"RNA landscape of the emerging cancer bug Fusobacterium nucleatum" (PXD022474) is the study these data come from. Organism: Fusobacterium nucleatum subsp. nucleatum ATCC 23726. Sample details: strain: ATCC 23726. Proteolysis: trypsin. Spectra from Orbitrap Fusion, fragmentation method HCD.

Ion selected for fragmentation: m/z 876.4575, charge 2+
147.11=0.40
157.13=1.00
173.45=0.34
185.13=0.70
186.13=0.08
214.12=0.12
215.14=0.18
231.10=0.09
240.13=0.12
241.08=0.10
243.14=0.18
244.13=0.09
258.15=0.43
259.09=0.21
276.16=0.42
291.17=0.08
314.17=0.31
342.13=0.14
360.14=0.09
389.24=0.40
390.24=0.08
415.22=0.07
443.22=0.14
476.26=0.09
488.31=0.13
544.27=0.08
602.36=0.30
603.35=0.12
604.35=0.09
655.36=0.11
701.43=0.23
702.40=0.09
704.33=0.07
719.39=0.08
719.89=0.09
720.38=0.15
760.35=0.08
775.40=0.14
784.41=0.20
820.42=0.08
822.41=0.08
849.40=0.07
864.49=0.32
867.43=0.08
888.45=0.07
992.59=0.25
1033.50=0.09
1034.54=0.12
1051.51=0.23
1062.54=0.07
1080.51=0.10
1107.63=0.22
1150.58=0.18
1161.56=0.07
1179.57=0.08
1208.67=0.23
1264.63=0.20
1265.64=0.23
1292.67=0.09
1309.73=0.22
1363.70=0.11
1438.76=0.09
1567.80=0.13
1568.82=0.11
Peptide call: AIEETTDKYVNVLEK (99%)
Molecular formula: C77H126N18O28 | Calculated mass: 1750.8989 Da | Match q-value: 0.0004 | Protein: Dihydrofolate synthase/folylpolyglutamate synthase (folC, D5RA58) | Position in protein: 206-220 | Protein's organism: Fusobacterium nucleatum | Observed mass: 1750.900 Da | Residues the ladder does not order: A1-I2
Fragment matches:
ion	m/z
y1	147.11
y2	276.16
y3	389.24
y4	488.31
y5	602.36
y6	701.43
y7	864.49
y8	992.59
y9	1107.63
y10	1208.67
y11	1309.73
y11++	655.36
y12	1438.76
y12++	719.89
y13	1567.80
y13++	784.41
b2	185.13
b3	314.17
b4	443.22
b5	544.27
b7	760.35
b8	888.45
b9	1051.51
b10	1150.58
b11	1264.63
b12	1363.70
y2-H2O	258.15
y13-H2O++	775.40
b9-H2O	1033.50
a2	157.13
internal VN-CO	186.13
internal VN	214.12
internal IE-CO	215.14
internal ET	231.10
internal EE-H2O	241.08
internal IE	243.14
internal DK	244.13
internal EE	259.09
internal EET-H2O	342.13
internal EET	360.14
internal YVNV	476.26
b11 isotope	1265.64